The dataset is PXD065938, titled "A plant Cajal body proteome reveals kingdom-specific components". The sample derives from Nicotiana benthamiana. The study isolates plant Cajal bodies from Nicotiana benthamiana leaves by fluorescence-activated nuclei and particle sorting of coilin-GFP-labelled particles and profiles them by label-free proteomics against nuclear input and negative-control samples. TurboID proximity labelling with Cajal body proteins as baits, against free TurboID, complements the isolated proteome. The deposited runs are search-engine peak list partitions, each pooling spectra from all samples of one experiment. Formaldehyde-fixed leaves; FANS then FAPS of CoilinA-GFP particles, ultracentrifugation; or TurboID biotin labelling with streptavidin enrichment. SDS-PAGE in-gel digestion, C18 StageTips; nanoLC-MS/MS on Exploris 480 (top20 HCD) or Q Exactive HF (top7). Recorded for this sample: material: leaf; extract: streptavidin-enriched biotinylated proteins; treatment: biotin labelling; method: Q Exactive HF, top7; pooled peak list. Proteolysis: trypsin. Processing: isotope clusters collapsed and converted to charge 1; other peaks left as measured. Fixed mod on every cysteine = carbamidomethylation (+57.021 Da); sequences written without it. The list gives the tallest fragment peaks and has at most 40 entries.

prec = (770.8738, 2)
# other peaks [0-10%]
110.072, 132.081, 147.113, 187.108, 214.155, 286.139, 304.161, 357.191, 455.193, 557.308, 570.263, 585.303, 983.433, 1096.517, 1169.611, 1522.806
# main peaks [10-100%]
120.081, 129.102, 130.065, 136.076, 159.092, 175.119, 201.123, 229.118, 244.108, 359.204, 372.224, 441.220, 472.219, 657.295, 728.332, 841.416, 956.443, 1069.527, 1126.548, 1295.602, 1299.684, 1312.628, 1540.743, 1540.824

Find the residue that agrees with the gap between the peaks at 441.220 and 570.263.
The distance between the peaks is 129.043, which fits the residue mass of glutamate (E), 129.043.

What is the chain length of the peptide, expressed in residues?
Length: 13 residues.

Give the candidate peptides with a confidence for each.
{"VEWGIDLASEHER": "99%"}

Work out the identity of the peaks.
956.443 is y8, 1126.548 is y10, 159.092 is immonium W, 1312.628 is y11, 728.332 is y6, 472.219 is b4, 841.416 is y7, 657.295 is y5, 229.118 is b2, 201.123 is a2, 1069.527 is y9, 244.108 is WG internal, 1295.602 is y11-NH3, 175.119 is y1, 441.220 is y3, 1540.743 is parent, 570.263 is y4, 110.072 is immonium H, 304.161 is y2, 286.139 is GID internal, 557.308 is a5, 357.191 is WGI internal, 585.303 is b5

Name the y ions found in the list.
y1, y2, y3, y4, y5, y6, y7, y8, y9, y10 and y11.

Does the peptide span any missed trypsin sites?
Missed cleavages: none.

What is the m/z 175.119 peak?
The identity of the m/z 175.119 peak is y1: the last residue (R), charge 1+.